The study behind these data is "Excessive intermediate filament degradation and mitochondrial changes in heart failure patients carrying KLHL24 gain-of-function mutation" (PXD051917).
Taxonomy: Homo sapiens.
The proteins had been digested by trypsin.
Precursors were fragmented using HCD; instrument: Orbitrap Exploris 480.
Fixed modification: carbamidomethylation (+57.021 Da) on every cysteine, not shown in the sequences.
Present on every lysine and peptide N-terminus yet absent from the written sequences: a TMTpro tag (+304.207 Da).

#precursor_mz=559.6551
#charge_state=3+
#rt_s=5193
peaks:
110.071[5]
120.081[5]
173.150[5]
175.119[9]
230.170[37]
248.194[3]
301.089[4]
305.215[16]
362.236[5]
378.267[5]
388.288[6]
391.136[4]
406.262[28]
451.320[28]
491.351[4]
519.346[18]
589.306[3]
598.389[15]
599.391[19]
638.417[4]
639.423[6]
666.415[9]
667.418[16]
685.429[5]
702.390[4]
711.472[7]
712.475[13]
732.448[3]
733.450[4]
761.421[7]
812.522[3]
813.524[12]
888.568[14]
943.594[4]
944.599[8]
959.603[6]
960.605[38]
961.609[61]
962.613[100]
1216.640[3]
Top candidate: RWSQLLANSAAR (90%)
PTMs: only the fixed ones | Elemental formula: C67[13C]7H122N22[15N]2O20 | Precursor mass error: -0.5 ppm | Source protein: Spectrin alpha chain, non-erythrocytic 1 (SPTAN1, Q13813) | Observed mass: 1675.943 Da | Order not shown by the fragments: W2-L5, A7-A11
Annotated peaks:
175.119	y1
589.306	y6
702.390	y7
1216.640	y11
305.215	whole tag